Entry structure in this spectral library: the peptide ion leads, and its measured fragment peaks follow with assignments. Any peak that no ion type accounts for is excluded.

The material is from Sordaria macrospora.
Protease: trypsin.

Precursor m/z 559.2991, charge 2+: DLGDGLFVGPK
84.081: 1 immonium K-NH3;
86.097: 16 immonium L/I;
88.040: 2 a1;
120.081: 3 immonium F;
129.103: 2 y1-H2O;
147.113: 2 y1;
201.123: 100 a2;
226.155: 2 y2-H2O;
229.118: 18 b2;
244.165: 8 y2;
268.129: 2 b3-H2O;
286.139: 3 b3;
301.187: 20 y3;
318.181: 2 internal GLF;
343.160: 1 internal LGDG;
383.157: 1 b4-H2O;
400.255: 8 y4;
547.325: 12 y5;
660.408: 3 y6;
717.431: 18 y7;
832.453: 9 y8;
871.461: 3 y9-H2O;
889.478: 60 y9
Confidence: 99%

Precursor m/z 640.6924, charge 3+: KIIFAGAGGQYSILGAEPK
143.118: 6 internal LG-CO;
147.113: 18 y1;
171.113: 13 internal LG;
173.129: 5 internal SI-CO;
186.087: 6 internal GQ;
201.124: 16 internal SI;
226.155: 10 y2-H2O;
242.150: 6 internal LGA;
243.108: 9 internal GGQ;
244.165: 100 y2;
276.132: 5 internal FAG;
355.197: 20 y3-H2O;
355.270: 9 b3;
373.209: 5 y3;
501.266: 95 y5;
553.300: 6 y10^2;
573.371: 8 b5;
614.351: 91 y6;
630.391: 16 b6;
701.433: 8 b7;
727.436: 37 y7;
758.461: 6 b8;
814.470: 59 y8;
926.508: 7 b10-NH3;
943.537: 52 b10;
977.525: 32 y9;
1175.615: 11 b12-H2O;
1193.633: 8 b12
Confidence: 99%

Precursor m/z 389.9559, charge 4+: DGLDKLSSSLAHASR
143.118: 28 internal GL-CO;
145.061: 26 a2;
171.113: 12 internal GL;
173.056: 18 b2;
173.128: 16 internal LS-CO;
175.119: 29 y1;
201.123: 15 internal LS;
235.627: 30 y4^2;
244.129: 26 internal DK;
262.150: 14 y2;
327.688: 13 y6^2;
333.186: 52 y3;
414.720: 20 y8^2;
458.236: 31 y9^2;
470.246: 81 y4;
541.284: 100 y5;
654.371: 19 y6;
741.394: 46 y7;
828.434: 14 y8;
915.465: 24 y9;
1028.541: 36 y10
Confidence: 99%

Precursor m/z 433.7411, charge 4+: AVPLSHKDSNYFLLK
129.102: 23 y1-H2O;
130.086: 20 y1-NH3;
136.076: 14 immonium Y;
143.118: 100 a2;
147.113: 27 y1;
171.113: 24 b2;
183.149: 45 internal PL-CO;
197.103: 4 internal SH-CO;
211.143: 9 internal PL;
225.098: 20 internal SH;
242.186: 3 y2-H2O;
260.197: 17 y2;
261.159: 4 internal FL;
266.160: 3 internal HK;
311.138: 3 internal YF;
373.280: 14 y3;
520.348: 12 y4;
683.411: 7 y5;
884.479: 6 y7;
999.522: 17 y8;
1127.612: 16 y9;
1351.698: 18 y11;
1464.775: 12 y12
Confidence: 99%